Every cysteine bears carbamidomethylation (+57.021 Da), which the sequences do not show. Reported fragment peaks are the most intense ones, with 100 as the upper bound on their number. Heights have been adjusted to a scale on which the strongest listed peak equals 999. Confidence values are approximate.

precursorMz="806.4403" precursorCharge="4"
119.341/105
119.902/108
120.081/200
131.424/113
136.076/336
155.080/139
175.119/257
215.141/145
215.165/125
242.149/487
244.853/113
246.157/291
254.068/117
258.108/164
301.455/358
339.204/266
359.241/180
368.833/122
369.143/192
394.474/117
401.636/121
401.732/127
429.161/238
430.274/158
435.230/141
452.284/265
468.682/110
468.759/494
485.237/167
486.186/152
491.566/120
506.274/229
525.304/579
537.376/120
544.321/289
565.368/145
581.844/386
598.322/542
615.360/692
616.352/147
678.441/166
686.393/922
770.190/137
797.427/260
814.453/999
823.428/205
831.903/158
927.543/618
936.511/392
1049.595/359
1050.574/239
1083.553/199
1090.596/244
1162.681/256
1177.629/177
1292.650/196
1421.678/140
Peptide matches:
1. IQEQVPQLLLLLTAGPSEDSYLQAANALAR	firm, 99%
Mods: none
Elemental formula: C143H236N38O46
Mass error: +0.8 ppm
Backbone bonds with an ion: 20 of 29
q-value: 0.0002
Measured neutral mass: 3221.732 Da
Order not shown by the fragments: I1-Q2, E3-V5, P6-Q7, L11-A14, G15-S17
What each peak is: immonium Y (136.076), int GP (155.080), y_1 (175.119), b_2 (242.149), y_2 (246.157), int QE (258.108), int PQL (339.204), y_3 (359.241), int PSED (429.161), y_4 (430.274), int PQLL (452.284), int QEQV (485.237), y_5 (544.321), int PQLLL (565.368), b_5 (598.322), y_6 (615.360), y_7 (686.393), y_8-NH3 (797.427), y_8 (814.453), b_7 (823.428), y_16++ (831.903), y_9 (927.543), b_8 (936.511), b_9 (1049.595), y_10 (1090.596), b_10 (1162.681), y_11 (1177.629), y_12 (1292.650), y_13 (1421.678)

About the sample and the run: Organism(s): Sus scrofa domesticus. Digestion of the proteins employed trypsin. Precursors were fragmented using HCD; instrument: Q Exactive HF.